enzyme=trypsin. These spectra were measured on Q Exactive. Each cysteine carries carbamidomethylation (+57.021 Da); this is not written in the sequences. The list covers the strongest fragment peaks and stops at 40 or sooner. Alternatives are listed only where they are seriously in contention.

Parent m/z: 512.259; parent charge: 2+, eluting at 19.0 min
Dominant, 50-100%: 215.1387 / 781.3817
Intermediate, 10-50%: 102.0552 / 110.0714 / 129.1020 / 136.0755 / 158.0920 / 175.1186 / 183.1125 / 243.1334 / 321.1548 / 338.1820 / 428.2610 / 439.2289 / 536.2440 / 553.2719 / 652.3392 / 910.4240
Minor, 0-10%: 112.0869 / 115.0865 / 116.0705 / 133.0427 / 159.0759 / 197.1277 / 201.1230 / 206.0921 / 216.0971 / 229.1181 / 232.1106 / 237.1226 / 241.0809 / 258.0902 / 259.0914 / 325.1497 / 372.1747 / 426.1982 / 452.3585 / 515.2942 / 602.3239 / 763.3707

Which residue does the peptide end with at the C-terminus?
Arginine, R.

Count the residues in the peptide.
Its length is 8 residues.

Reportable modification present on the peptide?
Negative.

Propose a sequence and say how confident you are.
LEEVNTYR, 99%

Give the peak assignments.
a2 (215.1387) | y6 (781.3817) | b2 (243.1334) | y1 (175.1186) | y5 (652.3392) | y7 (910.4240) | y4 (553.2719) | imm(E) (102.0552) | imm(Y) (136.0755) | y2-NH3 (321.1548) | y3 (439.2289) | y4-NH3 (536.2440) | y2 (338.1820) | y1-NH3 (158.0920) | y6-H2O (763.3707) | int EV-CO (201.1230) | int EE (259.0914) | int NT (216.0971) | b3 (372.1747) | imm(R-NH3) (112.0869) | int EE-H2O (241.0809) | int EV (229.1181)

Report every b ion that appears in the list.
b2 and b3.